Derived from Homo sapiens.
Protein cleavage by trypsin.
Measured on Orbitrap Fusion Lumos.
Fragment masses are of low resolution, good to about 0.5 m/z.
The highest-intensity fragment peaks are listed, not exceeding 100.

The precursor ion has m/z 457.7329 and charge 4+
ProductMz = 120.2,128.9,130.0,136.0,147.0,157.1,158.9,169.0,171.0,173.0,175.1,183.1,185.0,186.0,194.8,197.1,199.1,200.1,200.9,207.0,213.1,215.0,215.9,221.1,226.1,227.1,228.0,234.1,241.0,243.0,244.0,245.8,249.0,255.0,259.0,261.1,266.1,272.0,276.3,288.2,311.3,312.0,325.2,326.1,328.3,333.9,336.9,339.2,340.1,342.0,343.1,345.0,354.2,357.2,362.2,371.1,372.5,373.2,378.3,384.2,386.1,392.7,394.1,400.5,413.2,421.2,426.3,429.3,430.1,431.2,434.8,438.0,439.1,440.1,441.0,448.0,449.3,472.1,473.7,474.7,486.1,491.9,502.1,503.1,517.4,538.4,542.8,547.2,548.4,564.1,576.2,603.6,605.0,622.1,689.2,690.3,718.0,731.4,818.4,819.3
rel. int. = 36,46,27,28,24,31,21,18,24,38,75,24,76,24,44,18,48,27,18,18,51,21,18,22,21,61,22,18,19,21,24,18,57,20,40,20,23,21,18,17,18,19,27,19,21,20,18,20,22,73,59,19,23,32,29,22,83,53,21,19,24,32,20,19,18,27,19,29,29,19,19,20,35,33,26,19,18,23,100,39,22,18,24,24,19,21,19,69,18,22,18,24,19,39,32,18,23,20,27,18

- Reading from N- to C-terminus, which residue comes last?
  Residue: arginine (R).

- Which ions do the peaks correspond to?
  y(1): 175.1
y(3)^2+: 194.8
y(8)^2+: 473.7
y(9)^2+: 547.2
b(2): 266.1
b(9)^2+: 542.8
y(1)-H2O: 157.1
immonium F: 120.2

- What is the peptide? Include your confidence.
  1. QHIENLFSDLQDGRR (confidence 99%)

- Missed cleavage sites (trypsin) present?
  1 skipped, after R14.